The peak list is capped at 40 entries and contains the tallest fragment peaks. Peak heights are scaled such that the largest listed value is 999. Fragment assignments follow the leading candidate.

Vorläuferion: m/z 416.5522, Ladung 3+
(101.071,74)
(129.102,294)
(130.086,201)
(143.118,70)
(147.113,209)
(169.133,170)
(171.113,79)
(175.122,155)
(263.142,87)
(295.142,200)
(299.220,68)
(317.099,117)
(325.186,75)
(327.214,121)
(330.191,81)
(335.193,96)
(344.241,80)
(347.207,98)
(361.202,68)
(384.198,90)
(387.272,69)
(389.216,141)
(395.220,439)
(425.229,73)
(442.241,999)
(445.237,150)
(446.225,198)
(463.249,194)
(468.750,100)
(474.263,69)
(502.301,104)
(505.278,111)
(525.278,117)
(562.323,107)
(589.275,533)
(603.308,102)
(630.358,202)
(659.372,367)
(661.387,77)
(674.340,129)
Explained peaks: 442.241 -> b4 | 589.275 -> b5 | 395.220 -> precursor-CH4SO(3+) | 659.372 -> y6 | 129.102 -> y1-H2O | 147.113 -> y1 | 130.086 -> y1-NH3 | 295.142 -> b5(2+) | 446.225 -> y4-NH3 | 463.249 -> y4 | 445.237 -> y4-H2O | 327.214 -> b3 | 525.278 -> b5-CH4SO | 562.323 -> y5 | 335.193 -> y3 | 384.198 -> b7-H2O(2+) | 330.191 -> y6(2+) | 171.113 -> internal-GL | 325.186 -> internal-PVQ | 101.071 -> imm. Q | 143.118 -> internal-GL-CO | 299.220 -> a3
Top candidate: RGLDM[Oxidation]PVQSTK (prob. 99%)
Modified residues: oxidation on M5
Monoisotopic mass: 1246.6340 Da
Matched intensity: 71%
Bond coverage: 7 of 10
Protein match: Large ribosomal subunit protein mL58 (MRPL20, P22354)
Precursor neutral mass: 1246.635 Da

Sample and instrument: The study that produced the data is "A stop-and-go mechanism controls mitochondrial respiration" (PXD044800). In terms of species, the sample is from Saccharomyces cerevisiae. Experimental condition: material: mitochondria. enzyme=trypsin. The data come from Orbitrap Exploris 480.